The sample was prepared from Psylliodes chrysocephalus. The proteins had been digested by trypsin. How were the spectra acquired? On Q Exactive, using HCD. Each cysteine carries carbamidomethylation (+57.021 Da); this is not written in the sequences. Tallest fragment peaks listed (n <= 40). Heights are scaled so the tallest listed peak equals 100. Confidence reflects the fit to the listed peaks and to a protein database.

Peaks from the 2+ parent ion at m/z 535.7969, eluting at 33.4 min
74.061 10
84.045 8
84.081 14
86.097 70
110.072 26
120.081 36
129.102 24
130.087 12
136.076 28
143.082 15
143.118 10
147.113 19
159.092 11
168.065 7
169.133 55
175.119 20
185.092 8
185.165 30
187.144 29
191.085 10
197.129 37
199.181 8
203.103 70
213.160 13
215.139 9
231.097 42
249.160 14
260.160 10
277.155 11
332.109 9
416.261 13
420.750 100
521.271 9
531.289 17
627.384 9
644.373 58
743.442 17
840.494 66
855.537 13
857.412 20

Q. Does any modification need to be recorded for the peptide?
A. No, none.

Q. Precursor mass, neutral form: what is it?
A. Neutral mass = 2 × (m/z − 1.00728) = 1069.579 Da.

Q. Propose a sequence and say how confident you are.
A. TEPVLDQLR - 99%

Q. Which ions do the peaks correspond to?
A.
420.75,y7 2+
86.10,Imm-L/I
203.10,a2
840.49,y7
644.37,y5
169.13,PV-CO internal
231.10,b2
197.13,PV internal
185.17,VL-CO internal
175.12,y1
531.29,y4
743.44,y6
213.16,VL internal
416.26,y3
74.06,a1
84.05,Imm-E-H2O

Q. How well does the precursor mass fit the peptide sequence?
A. m/z (calc) = 535.7957; error = +2.3 ppm.